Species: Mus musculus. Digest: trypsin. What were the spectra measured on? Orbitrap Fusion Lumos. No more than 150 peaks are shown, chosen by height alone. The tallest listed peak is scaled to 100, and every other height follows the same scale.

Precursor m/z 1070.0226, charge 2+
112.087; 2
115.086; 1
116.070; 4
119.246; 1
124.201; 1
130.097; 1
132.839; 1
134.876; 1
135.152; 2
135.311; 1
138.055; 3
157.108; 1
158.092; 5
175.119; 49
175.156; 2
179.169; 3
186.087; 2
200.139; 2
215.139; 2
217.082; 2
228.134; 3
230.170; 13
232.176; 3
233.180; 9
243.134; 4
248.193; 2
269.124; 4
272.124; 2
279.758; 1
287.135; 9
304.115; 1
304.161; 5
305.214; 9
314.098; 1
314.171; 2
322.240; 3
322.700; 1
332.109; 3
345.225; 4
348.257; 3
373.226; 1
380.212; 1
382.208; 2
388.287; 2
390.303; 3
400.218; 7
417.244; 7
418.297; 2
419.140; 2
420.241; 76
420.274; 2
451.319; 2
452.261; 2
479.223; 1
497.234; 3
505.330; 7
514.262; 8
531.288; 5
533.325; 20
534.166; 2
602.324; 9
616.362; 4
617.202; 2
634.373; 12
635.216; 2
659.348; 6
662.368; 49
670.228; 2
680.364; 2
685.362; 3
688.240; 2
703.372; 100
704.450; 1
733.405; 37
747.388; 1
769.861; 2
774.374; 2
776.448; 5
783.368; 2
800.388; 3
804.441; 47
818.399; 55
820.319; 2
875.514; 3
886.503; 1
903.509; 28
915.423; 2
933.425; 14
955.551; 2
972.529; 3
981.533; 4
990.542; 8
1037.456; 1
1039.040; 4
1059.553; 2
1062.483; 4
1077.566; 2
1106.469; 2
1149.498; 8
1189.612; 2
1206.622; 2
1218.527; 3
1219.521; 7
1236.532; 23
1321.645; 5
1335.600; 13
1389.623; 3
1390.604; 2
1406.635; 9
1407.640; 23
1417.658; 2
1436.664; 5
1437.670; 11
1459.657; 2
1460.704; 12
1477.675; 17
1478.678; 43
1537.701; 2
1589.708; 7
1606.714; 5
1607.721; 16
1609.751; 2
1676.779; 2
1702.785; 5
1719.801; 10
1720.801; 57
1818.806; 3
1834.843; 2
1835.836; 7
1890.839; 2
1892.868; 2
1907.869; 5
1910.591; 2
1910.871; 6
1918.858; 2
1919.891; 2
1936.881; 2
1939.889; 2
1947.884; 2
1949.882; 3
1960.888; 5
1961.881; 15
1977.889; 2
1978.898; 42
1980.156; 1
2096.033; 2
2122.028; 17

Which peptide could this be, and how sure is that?
[+304.2071]-DLEAAVSSEDDTANLER
Estimated probability: 99%

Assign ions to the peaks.
112.087 is immonium R-NH3, 135.152 is reporter ion, 157.108 is y1-H2O, 158.092 is y1-NH3, 175.119 is y1, 186.087 is internal AN, 200.139 is internal NL-CO, 215.139 is internal LE-CO, 217.082 is internal SE, 228.134 is internal NL, 243.134 is internal LE, 272.124 is internal EAA, 287.135 is y2-NH3, 304.115 is internal SSE, 304.161 is y2, 305.214 is whole tag, 314.098 is internal SED-H2O, 314.171 is internal LEA, 332.109 is internal SED, 400.218 is y3-NH3, 417.244 is y3, 419.140 is internal SSED, 420.241 is b1, 505.330 is a2, 514.262 is y4-NH3, 531.288 is y4, 533.325 is b2, 602.324 is y5, 634.373 is a3, 662.368 is b3, 685.362 is y6-H2O, 703.372 is y6, 733.405 is b4, 776.448 is a5, 800.388 is y7-H2O, 804.441 is b5, 818.399 is y7, 875.514 is a6, 903.509 is b6, 915.423 is y8-H2O, 933.425 is y8, 972.529 is b7-H2O, 990.542 is b7, 1059.553 is b8-H2O, 1077.566 is b8, 1149.498 is y10, 1206.622 is b9, 1218.527 is y11-H2O, 1236.532 is y11, 1321.645 is b10, 1335.600 is y12, 1389.623 is y13-NH3, 1406.635 is y13, 1436.664 is b11, 1459.657 is y14-H2O, 1477.675 is y14, 1606.714 is y15, 1702.785 is y16-NH3, 1719.801 is y16, 1947.884 is b16-NH3

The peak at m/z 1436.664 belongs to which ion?
Peak m/z 1436.664 -> b11: the first 11 residues (DLEAAVSSEDD), charge 1+.